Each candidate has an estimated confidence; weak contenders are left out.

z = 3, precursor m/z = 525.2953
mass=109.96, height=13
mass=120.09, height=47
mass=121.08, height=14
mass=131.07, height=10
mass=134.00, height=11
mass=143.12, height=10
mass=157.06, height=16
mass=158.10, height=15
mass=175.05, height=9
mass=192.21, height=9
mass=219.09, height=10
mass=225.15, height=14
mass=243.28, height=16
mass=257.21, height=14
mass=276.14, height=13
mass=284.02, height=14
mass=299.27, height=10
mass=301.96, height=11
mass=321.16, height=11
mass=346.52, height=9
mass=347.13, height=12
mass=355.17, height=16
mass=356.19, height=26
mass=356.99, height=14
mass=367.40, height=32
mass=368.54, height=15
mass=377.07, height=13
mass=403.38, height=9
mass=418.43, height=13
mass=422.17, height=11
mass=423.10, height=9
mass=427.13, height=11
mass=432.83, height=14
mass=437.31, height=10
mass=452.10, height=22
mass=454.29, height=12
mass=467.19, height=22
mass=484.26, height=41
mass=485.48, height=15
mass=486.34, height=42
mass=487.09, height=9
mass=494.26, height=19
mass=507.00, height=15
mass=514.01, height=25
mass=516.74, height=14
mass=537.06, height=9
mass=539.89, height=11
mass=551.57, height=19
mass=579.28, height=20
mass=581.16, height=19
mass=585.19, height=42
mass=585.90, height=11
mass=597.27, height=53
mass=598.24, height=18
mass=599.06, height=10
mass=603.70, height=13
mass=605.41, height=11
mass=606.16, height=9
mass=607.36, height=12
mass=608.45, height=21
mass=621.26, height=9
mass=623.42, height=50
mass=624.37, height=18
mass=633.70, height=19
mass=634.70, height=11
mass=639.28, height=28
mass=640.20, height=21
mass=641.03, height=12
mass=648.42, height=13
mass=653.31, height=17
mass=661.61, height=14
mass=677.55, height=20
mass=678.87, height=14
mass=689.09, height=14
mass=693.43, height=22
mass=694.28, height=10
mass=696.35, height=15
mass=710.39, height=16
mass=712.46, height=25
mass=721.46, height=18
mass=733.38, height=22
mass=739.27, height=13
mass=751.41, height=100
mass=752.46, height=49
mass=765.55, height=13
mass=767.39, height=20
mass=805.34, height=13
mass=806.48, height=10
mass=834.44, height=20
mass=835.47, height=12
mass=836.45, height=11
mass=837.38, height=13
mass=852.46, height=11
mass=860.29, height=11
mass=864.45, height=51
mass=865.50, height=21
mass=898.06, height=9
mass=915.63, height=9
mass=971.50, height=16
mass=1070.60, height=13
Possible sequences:
1. QQVQILLQEFATR (0.99)
Molecular formula: C70H116N20O21
Calculated mass: 1572.8624 Da
Organism: Homo sapiens
Residues whose order the peaks leave open: none
Marked peaks:
  120.09 imm(F)
  157.06 y1-H2O
  175.05 y1
  257.21 b2
  276.14 y2
  347.13 y3
  356.19 b3
  367.40 y6-H2O++
  432.83 y7++
  467.19 b4-NH3 or b8-H2O++
  484.26 b4
  494.26 y4
  579.28 b5-H2O
  597.27 b5
  598.24 b5 M+1
  623.42 y5
  624.37 y5 M+1
  710.39 b6
  751.41 y6
  752.46 y6 M+1
  864.45 y7
  865.50 y7 M+1

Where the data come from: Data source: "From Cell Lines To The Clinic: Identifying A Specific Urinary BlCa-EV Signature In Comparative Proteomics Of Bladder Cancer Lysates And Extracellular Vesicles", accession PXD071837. The sample derives from Homo sapiens. Protein cleavage by trypsin. Instrument: Orbitrap Eclipse; fragmentation: HCD. The fragment scans are low resolution (about ±0.5 m/z).